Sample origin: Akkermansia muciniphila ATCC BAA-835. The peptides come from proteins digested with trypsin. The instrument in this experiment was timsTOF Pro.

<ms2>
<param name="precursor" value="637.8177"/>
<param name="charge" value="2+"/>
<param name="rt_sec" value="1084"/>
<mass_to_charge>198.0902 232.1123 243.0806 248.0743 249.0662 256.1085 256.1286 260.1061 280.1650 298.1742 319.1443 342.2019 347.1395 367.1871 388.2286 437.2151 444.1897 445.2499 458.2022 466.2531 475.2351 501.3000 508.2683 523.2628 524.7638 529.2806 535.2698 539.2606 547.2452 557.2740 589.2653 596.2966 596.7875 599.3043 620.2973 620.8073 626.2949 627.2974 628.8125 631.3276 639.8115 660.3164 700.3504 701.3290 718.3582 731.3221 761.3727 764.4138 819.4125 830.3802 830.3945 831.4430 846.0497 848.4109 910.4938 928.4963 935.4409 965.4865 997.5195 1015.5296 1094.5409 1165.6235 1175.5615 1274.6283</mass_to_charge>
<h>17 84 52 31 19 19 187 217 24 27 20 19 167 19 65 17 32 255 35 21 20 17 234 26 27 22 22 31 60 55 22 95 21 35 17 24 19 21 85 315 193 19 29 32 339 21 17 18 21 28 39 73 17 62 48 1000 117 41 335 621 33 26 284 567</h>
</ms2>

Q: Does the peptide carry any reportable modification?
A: Yes. To report: carbamidomethylation on C2.

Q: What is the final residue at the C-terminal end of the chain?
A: Arginine, symbol R.

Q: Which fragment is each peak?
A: a2 at 232.1123, b2 at 260.1061, int SPL-H2O at 280.1650, int SPL at 298.1742, a3 at 319.1443, b3 at 347.1395, y4 at 388.2286, b4 at 444.1897, y5 at 445.2499, int C[Carbamidomethyl]SPL at 458.2022, y10(2+) at 508.2683, a5 at 529.2806, b5-H2O at 539.2606, b5 at 557.2740, b6-H2O at 626.2949, parent-H2O(2+) at 628.8125, y6 at 631.3276, y7-H2O at 700.3504, y7-NH3 at 701.3290, y7 at 718.3582, b7 at 830.3802, y8 at 831.4430, y9-H2O at 910.4938, y9 at 928.4963, y10-H2O at 997.5195, y10 at 1015.5296, y11 at 1175.5615, parent at 1274.6283

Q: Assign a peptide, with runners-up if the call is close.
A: VC[Carbamidomethyl]SPLSWGGVGR
Assignment confidence: 99%
Lower-ranked matches: none

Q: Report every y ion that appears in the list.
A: y4, y5, y6, y7, y8, y9, y10 and y11.

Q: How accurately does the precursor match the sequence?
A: The theoretical m/z is 637.8191, which gives an error of -2.3 ppm.